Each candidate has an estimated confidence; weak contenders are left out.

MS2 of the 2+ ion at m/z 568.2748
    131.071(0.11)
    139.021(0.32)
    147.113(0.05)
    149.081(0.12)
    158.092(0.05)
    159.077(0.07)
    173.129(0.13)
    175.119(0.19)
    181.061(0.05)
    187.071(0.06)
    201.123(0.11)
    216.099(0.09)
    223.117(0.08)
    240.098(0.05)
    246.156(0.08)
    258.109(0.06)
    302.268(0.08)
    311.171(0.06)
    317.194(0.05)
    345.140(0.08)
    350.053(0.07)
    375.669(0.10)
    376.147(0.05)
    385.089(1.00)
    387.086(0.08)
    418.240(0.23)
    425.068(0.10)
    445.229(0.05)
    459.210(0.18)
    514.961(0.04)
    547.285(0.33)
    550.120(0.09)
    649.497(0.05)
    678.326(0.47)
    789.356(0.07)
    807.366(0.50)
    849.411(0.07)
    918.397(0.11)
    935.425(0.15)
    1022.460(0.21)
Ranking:
1. LSQEMETAAR (confidence 0.99)
Mods: none | Chemical formula: C45H78N14O18S | Calculated mass: 1134.5339 Da | Intensity explained: 54% | Protein: Kinesin-like protein KIF20B (Kif20b, Q80WE4)
Matched peaks: 158.092 is y1-NH3, 173.129 is a2, 175.119 is y1, 201.123 is b2, 216.099 is internal SQ, 240.098 is internal QE-H2O, 246.156 is y2, 258.109 is internal QE, 311.171 is b3-H2O, 317.194 is y3, 345.140 is internal SQE, 418.240 is y4, 459.210 is y8-H2O^2+, 547.285 is y5, 678.326 is y6, 789.356 is y7-H2O, 807.366 is y7, 918.397 is y8-NH3, 935.425 is y8, 1022.460 is y9

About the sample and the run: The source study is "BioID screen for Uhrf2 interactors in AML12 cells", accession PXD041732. The sample was taken from Mus musculus. The sample: strain: AML12; material: hepatocyte cell line cells; genotype: doxycycline-inducible Uhrf2-BioID; treatment: doxycycline + MG-132; dose: doxycycline 10 ug/ml, MG-132 5 uM; medium: DMEM, 10% FBS, 1% penicillin/streptomycin, 50 uM biotin; extract: streptavidin pull-down of biotinylated proteins. Cleaved with trypsin. Tandem mass spectra were obtained on Q Exactive HF.